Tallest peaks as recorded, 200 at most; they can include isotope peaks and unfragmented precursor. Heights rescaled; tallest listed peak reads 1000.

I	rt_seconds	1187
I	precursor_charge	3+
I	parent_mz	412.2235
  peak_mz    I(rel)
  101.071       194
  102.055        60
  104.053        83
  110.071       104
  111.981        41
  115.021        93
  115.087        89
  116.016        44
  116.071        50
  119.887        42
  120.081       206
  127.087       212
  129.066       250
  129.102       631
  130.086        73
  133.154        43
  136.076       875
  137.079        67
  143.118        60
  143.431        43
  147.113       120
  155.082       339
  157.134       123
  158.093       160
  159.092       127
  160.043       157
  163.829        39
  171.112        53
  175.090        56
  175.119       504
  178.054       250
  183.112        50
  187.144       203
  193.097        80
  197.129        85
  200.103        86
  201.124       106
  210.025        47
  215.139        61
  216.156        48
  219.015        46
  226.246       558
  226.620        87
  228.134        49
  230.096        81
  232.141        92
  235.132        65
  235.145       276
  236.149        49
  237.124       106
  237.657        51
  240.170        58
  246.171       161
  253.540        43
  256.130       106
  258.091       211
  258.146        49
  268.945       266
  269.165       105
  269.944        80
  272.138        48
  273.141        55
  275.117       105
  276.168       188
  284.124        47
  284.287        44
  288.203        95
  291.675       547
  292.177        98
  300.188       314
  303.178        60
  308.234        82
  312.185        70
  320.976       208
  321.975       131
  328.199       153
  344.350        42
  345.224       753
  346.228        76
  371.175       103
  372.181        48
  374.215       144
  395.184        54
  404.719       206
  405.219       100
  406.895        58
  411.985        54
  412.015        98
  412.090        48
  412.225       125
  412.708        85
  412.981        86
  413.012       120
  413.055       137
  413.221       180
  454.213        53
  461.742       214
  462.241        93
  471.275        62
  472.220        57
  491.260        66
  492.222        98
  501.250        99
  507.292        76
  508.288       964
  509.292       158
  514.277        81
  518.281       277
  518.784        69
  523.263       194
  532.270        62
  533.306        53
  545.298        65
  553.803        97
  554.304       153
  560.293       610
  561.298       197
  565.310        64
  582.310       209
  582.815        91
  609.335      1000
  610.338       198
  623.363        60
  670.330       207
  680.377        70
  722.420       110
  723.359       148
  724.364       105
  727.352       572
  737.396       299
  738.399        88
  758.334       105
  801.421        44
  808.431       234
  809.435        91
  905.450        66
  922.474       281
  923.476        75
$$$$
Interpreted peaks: 175.119 y(1) +R, 276.168 y(2) +T, 533.306 y(4) +KE, 680.377 y(5) +F, 737.396 y(6) +G, 808.431 y(7) +A, 404.719 y(7)^2, 922.474 y(8) +N, 461.742 y(8)^2, 518.281 y(9)^2 +L, 553.803 y(10)^2 +A, 582.310 y(11)^2 +G, 129.066 b(2) +AG, 200.103 b(3) +A, 158.093 y(1)-NH3, 905.450 y(8)-NH3, 101.071 a(2), 412.225 prec^3, 102.055 immonium E, 120.081 immonium F, 405.219 y(7)^2 iso1, 462.241 y(8)^2 iso1, 518.784 y(9)^2 iso1, 582.815 y(11)^2 iso1, 738.399 y(6) iso1, 809.435 y(7) iso1, 923.476 y(8) iso1
Possible peptides:
* AGALNAGFKETR (prob. 99%)
PTMs: none
Theoretical neutral mass: 1233.6466 Da
Explained intensity: 21%
Bonds covered: 10 of 11
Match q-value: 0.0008
Source protein: Glial fibrillary acidic protein (GFAP, P14136)
Location: 55-66
Cleavage: one end was not made by the enzyme

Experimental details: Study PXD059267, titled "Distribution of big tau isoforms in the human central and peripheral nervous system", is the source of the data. Sample organism: Homo sapiens. Experimental condition: material: spinal cord. Proteins were subjected to digestion with trypsin. MS2 spectra: HCD, acquired on Orbitrap Exploris 480.